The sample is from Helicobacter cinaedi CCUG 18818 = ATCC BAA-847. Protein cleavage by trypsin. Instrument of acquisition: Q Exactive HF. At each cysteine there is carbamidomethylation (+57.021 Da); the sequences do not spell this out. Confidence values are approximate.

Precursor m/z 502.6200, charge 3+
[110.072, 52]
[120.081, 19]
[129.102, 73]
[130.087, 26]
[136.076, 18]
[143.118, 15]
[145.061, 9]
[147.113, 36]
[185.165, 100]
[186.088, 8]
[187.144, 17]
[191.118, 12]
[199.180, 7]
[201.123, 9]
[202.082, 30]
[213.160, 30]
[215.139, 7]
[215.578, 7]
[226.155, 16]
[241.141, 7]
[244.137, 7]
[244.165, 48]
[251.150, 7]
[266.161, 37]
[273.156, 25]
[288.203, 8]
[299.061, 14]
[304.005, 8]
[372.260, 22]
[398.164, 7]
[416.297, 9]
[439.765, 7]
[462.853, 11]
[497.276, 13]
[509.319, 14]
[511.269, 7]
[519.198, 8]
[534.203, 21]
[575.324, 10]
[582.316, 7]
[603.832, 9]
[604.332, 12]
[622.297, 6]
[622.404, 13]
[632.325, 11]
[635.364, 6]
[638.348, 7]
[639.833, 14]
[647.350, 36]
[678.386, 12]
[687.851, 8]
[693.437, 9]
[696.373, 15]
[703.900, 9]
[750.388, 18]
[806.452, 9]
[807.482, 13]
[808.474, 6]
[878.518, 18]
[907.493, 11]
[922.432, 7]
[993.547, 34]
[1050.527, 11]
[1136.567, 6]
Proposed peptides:
1. VLSGGVDANALHKPK (99%)
PTMs: none | Chemical formula: C66H112N20O20 | Monoisotopic mass: 1504.8362 Da | Intensity explained: 64% | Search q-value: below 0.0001 | Protein match: Transcription termination factor Rho (rho, A0AAI8QH47) | Location: 294-308 | Neutral mass: 1504.838 Da
Assignments: 110.072 = imm(H), 129.102 = y(1)-H2O, 130.087 = y(1)-NH3, 145.061 = int SG, 147.113 = y(1), 185.165 = a(2), 186.088 = int AN, 201.123 = int LS, 202.082 = int SGG, 213.160 = b(2), 226.155 = y(2)-H2O, 244.165 = y(2), 251.150 = int LH, 266.161 = int HK, 372.260 = y(3), 439.765 = y(8)++, 497.276 = y(9)++, 509.319 = y(4), 575.324 = y(11)++, 603.832 = y(12)++, 604.332 = y(12)++ isotope, 622.404 = y(5), 638.348 = y(13)-H2O++, 647.350 = y(13)++, 693.437 = y(6), 807.482 = y(7), 878.518 = y(8), 993.547 = y(9)